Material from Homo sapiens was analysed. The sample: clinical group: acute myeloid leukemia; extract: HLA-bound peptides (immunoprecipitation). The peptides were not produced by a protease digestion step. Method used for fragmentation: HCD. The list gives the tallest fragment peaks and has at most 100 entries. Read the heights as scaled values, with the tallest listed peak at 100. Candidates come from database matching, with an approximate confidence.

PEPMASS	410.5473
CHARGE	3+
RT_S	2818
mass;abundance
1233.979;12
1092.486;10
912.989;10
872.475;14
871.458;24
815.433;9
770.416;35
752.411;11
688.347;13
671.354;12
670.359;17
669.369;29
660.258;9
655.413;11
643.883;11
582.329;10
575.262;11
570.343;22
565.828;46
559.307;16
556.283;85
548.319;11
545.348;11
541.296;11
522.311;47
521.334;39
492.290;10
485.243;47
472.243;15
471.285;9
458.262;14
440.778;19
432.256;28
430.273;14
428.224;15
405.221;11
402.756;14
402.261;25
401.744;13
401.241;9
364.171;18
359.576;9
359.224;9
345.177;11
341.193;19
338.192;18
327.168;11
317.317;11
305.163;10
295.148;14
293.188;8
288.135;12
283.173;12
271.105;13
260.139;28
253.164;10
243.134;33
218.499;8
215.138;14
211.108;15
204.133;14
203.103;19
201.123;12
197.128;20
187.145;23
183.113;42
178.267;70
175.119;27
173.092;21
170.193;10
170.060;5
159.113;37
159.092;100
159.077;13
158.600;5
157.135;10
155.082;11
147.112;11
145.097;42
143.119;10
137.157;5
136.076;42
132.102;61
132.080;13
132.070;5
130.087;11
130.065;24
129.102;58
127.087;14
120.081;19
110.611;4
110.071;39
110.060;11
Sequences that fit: {"ATWTTLAGSHGK": 0.99}
Monoisotopic mass: 1228.6200 Da
Matched intensity: 30%
Measured neutral mass: 1228.620 Da
Ions assigned:
110.071	H immonium
129.102	y1-18
130.087	y1-17
145.097	a2
147.112	y1
155.082	b2-18
159.092	W immonium
173.092	b2
204.133	y2
341.193	y3
428.224	y4
485.243	y5
556.283	y6
669.369	y7
752.411	y8-18
770.416	y8
871.458	y9